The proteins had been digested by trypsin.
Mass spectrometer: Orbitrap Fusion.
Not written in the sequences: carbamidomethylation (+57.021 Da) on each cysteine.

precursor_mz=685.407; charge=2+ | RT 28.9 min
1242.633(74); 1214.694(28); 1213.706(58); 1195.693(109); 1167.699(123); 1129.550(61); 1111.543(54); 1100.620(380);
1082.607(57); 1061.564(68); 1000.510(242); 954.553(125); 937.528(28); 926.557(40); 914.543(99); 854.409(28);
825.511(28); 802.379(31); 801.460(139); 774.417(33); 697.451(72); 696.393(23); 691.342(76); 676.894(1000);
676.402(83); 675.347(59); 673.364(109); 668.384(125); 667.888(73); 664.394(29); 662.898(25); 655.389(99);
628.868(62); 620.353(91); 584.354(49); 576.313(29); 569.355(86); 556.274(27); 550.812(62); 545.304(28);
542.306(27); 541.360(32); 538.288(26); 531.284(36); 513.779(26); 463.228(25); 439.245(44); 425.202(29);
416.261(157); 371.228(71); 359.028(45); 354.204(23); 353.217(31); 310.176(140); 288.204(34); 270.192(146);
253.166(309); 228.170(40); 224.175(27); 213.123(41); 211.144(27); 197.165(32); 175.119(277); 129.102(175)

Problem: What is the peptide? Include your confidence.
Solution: LRWLKQEQLR
Assignment confidence: very strong, 99%

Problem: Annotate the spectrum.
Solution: y1 175.119; b2-NH3 253.166; b2 270.192; y2 288.204; y3 416.261; b3-NH3 439.245; a4 541.360; y8-NH3 2+ 542.306; y4 545.304; y8 2+ 550.812; b4 569.355; y9-NH3 2+ 620.353; y9 2+ 628.868; y5 673.364; precursor-H2O 2+ 676.402; precursor-NH3 2+ 676.894; b5 697.451; y6 801.460; b6 825.511; y7 914.543; a7 926.557; b7-NH3 937.528; b7 954.553; b8 1082.607; y8 1100.620; a9 1167.699; b9 1195.693

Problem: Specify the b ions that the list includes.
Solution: b2, b4, b5, b6, b7, b8 and b9.